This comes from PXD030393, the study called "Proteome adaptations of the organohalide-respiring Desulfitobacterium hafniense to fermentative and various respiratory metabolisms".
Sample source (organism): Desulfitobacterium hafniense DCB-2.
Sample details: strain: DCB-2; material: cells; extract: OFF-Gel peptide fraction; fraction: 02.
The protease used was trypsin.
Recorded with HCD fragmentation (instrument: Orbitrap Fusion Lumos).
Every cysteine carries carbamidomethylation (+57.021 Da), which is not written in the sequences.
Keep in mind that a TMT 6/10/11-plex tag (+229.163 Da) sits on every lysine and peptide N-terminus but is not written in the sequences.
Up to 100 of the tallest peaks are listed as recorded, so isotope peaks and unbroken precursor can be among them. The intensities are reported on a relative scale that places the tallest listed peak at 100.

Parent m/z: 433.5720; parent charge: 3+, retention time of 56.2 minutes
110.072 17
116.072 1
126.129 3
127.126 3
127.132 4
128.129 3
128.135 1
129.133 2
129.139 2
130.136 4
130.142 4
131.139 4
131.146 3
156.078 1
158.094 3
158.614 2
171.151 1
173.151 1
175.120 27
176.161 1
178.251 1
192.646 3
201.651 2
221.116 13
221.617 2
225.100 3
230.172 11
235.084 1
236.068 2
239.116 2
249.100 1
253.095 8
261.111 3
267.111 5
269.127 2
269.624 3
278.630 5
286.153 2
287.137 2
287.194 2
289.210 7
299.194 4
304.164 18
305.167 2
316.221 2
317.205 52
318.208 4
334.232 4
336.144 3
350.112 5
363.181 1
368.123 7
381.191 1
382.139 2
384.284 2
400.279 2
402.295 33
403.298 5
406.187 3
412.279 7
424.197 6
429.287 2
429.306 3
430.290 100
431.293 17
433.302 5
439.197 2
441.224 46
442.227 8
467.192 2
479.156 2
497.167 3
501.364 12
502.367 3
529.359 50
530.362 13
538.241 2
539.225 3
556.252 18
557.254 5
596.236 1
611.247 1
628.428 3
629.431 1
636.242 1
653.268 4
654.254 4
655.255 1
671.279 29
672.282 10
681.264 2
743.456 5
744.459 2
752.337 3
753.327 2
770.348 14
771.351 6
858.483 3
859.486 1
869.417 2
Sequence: SIVVDDHER
Certainty: secure, 99%
Other contenders: none in contention
Chemical formula: C52[13C]4H92N15[15N]O19 | Precursor mass error: +8.7 ppm | Share of listed intensity explained: 90% | Cleavages seen: 8 of 8 | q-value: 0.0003 | Species: Desulfitobacterium hafniense | Measured neutral mass: 1297.694 Da
Peak labels: 175.12 = y1, 304.16 = y2, 441.22 = y3, 221.12 = y3++, 556.25 = y4, 278.63 = y4++, 671.28 = y5, 336.14 = y5++, 770.35 = y6, 869.42 = y7, 317.21 = b1, 430.29 = b2, 529.36 = b3, 628.43 = b4, 743.46 = b5, 858.48 = b6, 158.09 = y1-NH3, 286.15 = y2-H2O, 287.14 = y2-NH3, 424.20 = y3-NH3, 538.24 = y4-H2O, 539.23 = y4-NH3, 269.62 = y4-H2O++, 653.27 = y5-H2O, 654.25 = y5-NH3, 752.34 = y6-H2O, 753.33 = y6-NH3, 412.28 = b2-H2O, 289.21 = a1, 402.30 = a2, 501.36 = a3, 225.10 = internal DH-CO, 239.12 = internal HE-CO, 249.10 = internal HE-H2O, 253.10 = internal DH, 267.11 = internal HE, 368.12 = internal DDH, 382.14 = internal DHE, 467.19 = internal VDDH, 497.17 = internal DDHE, 110.07 = imm H, 230.17 = tag ion, 126.13 = reporter ion, 127.13 = reporter ion, 127.13 = reporter ion, 128.13 = reporter ion, 128.14 = reporter ion, 129.13 = reporter ion, 129.14 = reporter ion, 130.14 = reporter ion, 130.14 = reporter ion, 131.14 = reporter ion, 131.15 = reporter ion, 221.62 = y3++ isotope, 305.17 = y2 isotope, 318.21 = b1 isotope, 403.30 = a2 isotope, 431.29 = b2 isotope, 442.23 = y3 isotope, 502.37 = a3 isotope, 530.36 = b3 isotope, 557.25 = y4 isotope, 629.43 = b4 isotope, 655.26 = y5-NH3 isotope, 672.28 = y5 isotope, 744.46 = b5 isotope, 771.35 = y6 isotope, 859.49 = b6 isotope